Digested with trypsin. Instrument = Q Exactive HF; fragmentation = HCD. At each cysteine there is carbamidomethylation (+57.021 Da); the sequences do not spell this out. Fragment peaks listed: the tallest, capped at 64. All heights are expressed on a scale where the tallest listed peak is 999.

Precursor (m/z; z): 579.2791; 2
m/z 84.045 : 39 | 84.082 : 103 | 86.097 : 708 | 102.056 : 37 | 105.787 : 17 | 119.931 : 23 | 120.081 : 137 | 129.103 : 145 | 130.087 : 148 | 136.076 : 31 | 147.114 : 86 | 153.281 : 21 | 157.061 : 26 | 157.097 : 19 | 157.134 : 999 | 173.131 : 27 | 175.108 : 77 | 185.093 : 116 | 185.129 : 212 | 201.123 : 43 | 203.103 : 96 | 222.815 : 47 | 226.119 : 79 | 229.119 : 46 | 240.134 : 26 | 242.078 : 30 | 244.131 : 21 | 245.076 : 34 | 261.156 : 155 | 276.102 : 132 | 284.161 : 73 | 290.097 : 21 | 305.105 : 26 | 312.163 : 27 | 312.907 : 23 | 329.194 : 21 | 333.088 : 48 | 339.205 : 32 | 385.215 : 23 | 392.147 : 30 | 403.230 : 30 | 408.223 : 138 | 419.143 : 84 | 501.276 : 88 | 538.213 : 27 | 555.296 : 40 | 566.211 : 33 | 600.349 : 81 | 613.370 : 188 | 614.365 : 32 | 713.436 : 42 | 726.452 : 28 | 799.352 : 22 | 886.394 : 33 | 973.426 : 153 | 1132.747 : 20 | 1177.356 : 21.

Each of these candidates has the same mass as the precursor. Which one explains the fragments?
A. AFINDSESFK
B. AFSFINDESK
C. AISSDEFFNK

Option C: AISSDEFFNK. Matched b and y ions per candidate: 1 for A, 1 for B and 8 for C.

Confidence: almost certain, 99%
Fragment matches: 157.134 -> a2, 86.097 -> imm L/I, 185.129 -> b2, 261.156 -> y2, 973.426 -> y8, 130.087 -> y1-17, 129.103 -> y1-18, 408.223 -> y3, 120.081 -> imm F, 84.082 -> imm K-17, 147.114 -> y1, 419.143 -> int SSDE, 201.123 -> int IS, 555.296 -> y4, 84.045 -> imm E-18, 102.056 -> imm E, 245.076 -> int DE, 886.394 -> y7, 392.147 -> int DEF, 799.352 -> y6, 244.131 -> y2-17, 290.097 -> int SSD